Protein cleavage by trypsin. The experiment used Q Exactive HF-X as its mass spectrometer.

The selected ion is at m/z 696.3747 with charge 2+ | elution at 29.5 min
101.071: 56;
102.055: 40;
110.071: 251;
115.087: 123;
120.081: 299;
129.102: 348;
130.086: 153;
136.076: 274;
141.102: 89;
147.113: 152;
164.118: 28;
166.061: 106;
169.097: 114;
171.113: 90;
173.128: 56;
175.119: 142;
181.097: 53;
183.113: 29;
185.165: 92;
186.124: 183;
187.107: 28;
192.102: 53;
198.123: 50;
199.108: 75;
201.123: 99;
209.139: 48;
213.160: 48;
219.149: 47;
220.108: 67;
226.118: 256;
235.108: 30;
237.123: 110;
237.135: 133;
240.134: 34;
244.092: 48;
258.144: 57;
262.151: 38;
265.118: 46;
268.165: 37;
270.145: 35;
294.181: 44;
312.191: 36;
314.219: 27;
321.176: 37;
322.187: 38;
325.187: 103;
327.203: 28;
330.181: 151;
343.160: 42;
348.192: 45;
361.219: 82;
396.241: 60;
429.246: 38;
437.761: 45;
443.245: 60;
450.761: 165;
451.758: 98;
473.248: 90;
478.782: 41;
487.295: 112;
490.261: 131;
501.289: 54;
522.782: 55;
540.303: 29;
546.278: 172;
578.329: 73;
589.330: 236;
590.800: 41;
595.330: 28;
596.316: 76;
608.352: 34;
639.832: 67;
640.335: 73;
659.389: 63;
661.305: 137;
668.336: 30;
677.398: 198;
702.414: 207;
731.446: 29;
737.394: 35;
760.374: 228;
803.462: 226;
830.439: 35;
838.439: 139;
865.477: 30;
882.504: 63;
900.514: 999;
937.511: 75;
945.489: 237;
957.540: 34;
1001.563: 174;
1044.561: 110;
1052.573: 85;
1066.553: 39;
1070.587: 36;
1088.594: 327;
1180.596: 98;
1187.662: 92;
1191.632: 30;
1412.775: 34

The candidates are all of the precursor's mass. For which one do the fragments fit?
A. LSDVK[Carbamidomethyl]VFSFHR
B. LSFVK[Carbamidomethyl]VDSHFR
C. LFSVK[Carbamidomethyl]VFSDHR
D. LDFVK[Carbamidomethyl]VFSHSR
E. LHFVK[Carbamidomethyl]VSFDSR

B.

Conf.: 0.90
Marked peaks:
* 175.119 = y1
* 322.187 = y2
* 546.278 = y4
* 661.305 = y5
* 760.374 = y6
* 945.489 = y7
* 473.248 = y7^2+
* 1044.561 = y8
* 522.782 = y8^2+
* 1191.632 = y9
* 596.316 = y9^2+
* 639.832 = y10^2+
* 201.123 = b2
* 348.192 = b3
* 731.446 = b6
* 183.113 = b2-H2O
* 330.181 = b3-H2O
* 429.246 = b4-H2O
* 173.128 = a2
* 110.071 = imm(H)
* 120.081 = imm(F)
* 640.335 = y10^2+ iso1